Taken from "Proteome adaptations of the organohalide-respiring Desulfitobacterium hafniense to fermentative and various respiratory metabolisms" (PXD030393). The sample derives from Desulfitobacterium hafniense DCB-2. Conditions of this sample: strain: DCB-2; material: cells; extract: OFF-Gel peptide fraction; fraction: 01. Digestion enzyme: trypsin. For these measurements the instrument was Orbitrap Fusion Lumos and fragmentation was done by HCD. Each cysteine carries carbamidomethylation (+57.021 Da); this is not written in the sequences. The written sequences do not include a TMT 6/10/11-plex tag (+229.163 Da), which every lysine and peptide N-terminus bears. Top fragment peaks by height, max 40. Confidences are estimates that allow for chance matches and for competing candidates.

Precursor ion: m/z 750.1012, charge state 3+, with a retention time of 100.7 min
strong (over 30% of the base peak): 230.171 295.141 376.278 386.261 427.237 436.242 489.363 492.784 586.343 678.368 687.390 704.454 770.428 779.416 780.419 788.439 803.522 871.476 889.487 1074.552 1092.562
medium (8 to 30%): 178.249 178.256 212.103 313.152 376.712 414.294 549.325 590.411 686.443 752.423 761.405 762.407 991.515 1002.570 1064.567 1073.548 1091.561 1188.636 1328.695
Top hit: AIGDTTTLADASVVNTLK
Conf.: 99%
Other candidates: none
Mods: only the fixed ones; Formula: C92[13C]8H172N22[15N]2O33; Bonds covered: 12 of 17
Peak labels: 230.171 [cleaved tag], 376.278 [y1], 414.294 [b2], 489.363 [y2], 586.343 [b4], 590.411 [y3], 686.443 [y4-H2O], 687.390 [b5], 704.454 [y4], 770.428 [b6-H2O], 788.439 [b6], 803.522 [y5], 871.476 [b7-H2O], 889.487 [b7], 1002.570 [b8], 1188.636 [b10], 1328.695 [b12-H2O]